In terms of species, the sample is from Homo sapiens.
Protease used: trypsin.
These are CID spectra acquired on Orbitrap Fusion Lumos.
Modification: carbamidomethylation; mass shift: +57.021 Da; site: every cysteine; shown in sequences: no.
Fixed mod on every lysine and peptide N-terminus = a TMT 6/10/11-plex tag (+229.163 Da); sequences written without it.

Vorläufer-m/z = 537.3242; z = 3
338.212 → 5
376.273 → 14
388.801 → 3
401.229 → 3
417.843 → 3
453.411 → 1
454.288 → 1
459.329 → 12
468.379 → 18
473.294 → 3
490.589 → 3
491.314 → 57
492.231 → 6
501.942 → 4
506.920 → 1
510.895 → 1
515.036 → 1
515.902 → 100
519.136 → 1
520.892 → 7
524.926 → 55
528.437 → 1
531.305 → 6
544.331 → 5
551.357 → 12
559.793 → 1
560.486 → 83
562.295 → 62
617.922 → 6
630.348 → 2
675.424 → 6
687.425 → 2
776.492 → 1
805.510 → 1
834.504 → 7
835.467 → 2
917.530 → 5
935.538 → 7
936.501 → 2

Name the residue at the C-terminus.
Lysine [K].

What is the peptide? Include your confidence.
ISSIGFTLADK
P(correct): 99%

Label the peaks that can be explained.
338.212 is y4++; 376.273 is y1; 473.294 is y2-H2O; 491.314 is y2; 531.305 is p-H2O+++; 544.331 is y3-H2O; 675.424 is y4; 687.425 is b5; 776.492 is y5; 834.504 is b6; 917.530 is b7-H2O; 935.538 is b7

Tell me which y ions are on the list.
y1, y2, y4 and y5.